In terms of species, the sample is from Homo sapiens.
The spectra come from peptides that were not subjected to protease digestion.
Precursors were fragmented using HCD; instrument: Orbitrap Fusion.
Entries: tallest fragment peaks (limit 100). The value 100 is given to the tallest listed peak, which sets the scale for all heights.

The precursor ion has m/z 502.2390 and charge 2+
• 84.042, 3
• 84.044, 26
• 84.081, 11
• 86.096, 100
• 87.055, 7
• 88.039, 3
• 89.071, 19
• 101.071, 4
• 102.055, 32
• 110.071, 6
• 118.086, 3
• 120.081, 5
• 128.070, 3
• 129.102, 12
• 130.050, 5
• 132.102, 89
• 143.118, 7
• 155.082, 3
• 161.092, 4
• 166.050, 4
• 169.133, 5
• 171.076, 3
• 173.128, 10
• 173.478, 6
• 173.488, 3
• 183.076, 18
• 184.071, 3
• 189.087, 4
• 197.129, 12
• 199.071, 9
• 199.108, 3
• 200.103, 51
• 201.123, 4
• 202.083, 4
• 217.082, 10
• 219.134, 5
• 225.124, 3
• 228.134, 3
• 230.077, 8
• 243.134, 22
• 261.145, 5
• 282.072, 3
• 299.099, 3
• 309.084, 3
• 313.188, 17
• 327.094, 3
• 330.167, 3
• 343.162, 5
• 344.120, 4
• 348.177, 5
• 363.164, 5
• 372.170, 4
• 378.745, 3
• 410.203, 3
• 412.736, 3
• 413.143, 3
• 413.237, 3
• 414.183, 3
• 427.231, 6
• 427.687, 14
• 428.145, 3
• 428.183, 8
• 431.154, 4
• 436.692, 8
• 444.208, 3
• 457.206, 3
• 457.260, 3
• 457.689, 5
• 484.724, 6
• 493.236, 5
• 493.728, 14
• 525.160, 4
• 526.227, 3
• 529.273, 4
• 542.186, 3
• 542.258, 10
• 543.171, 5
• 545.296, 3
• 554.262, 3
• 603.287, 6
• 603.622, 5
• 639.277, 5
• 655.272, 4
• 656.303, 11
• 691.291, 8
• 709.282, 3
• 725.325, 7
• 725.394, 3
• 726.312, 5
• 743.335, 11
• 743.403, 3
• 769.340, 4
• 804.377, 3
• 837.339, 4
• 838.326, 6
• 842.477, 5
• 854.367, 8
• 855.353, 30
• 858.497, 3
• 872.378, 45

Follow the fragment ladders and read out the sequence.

For precursor m/z 502.2390 and charge 2+: neutral mass 1002.463 Da.

y series, read from the C-terminus, starting from water plus a proton (19.018):
y1 132.102: +113.084 = L/I
y2 261.145: +129.043 = E
y3 348.177: +87.032 = S
y ion 691.291: +343.114 = unidentified residues
y ion 804.377: +113.086 = L/I
From the last y ion to the intact peptide (MH+): 199.09 = a gap that could be A + Q

Here is the b series, read from the N-terminus and starting from a proton (1.007):
b2 200.103: +199.096 = a gap that could be A + Q
b3 313.188: +113.085 = L/I
b4 427.231: +114.043 = N
b5 542.258: +115.027 = D
b6 656.303: +114.045 = N
b7 743.335: +87.032 = S
b8 872.378: +129.043 = E
Subtract the last b ion from the whole peptide (MH+, less water): 113.08 = L/I

Partial sequence: [gap 199.096]LNDNSEL. L stands for leucine or isoleucine, which have the same mass.

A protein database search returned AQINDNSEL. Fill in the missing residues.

AQ weighs 199.096, for the gap of 199.096.
Calculated mass 1002.462 Da; observed 1002.463 Da.

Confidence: 99%
Ion assignments: 84.044: E-H2O immonium, 86.096: L/I immonium, 87.055: N immonium, 88.039: D immonium, 101.071: Q immonium, 102.055: E immonium, 132.102: y1, 183.076: b2-NH3, 184.071: int NS-H2O, 189.087: int SE-CO, 199.071: int SE-H2O, 200.103: b2, 202.083: int NS, 217.082: int SE, 228.134: int IN, 230.077: int ND, 243.134: y2-H2O, 261.145: y2, 313.188: b3, 330.167: y3-H2O, 343.162: int IND, 344.120: int NDN, 348.177: y3, 410.203: b4-NH3, 427.231: b4, 431.154: int NDNS, 444.208: y4-H2O, 457.206: int INDN, 493.236: precursor-H2O^2, 493.728: precursor-NH3^2, 542.258: b5, 639.277: b6-NH3, 656.303: b6, 691.291: y6, 725.325: b7-H2O, 726.312: b7-NH3, 743.335: b7, 804.377: y7, 854.367: b8-H2O, 855.353: b8-NH3, 872.378: b8